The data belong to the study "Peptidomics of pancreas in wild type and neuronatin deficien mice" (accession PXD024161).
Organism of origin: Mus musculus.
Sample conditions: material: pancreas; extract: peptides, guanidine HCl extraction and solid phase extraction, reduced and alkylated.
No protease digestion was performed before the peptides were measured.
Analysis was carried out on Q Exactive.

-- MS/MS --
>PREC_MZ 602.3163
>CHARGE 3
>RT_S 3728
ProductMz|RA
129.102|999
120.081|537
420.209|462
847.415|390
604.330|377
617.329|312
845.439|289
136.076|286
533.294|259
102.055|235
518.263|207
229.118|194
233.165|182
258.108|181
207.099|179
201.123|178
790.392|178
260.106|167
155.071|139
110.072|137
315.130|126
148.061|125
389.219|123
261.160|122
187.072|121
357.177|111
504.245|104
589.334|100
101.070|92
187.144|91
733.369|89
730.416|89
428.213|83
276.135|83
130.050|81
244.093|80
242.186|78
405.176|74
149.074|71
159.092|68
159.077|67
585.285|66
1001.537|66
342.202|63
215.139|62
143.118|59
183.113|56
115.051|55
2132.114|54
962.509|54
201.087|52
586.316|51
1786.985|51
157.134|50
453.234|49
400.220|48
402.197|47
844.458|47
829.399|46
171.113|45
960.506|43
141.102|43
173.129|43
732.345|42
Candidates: {"IFQEVIDLGGEAIKGSE": "near certain"}
Modified residues: none; Precursor mass error: +0.9 ppm; Intensity explained: 67%; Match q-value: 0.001; Precursor neutral mass: 1803.927 Da; Order not fixed by the main ion series: I1-F2, K14-S16
Fragment matches:
101.07 immonium Q
102.06 immonium E
115.05 int GG
120.08 immonium F
130.05 y1-H2O
143.12 int LG-CO
148.06 y1
159.08 int GE-CO
171.11 int LG
187.07 int GE
201.09 int EA
201.12 int EV-CO
229.12 int EV
233.17 a2
242.19 int IK
244.09 int GGE
258.11 int QE
261.16 b2
276.14 int FQ
315.13 int GGEA
342.20 int EVI
357.18 int QEV
389.22 b3
402.20 y4-H2O
405.18 int FQE
420.21 y4
504.25 int FQEV
518.26 b4
533.29 y5
586.32 y6-H2O
589.33 a5
604.33 y6
617.33 b5
730.42 b6
733.37 y7
790.39 y8
829.40 y9-H2O
845.44 b7
847.42 y9
960.51 y10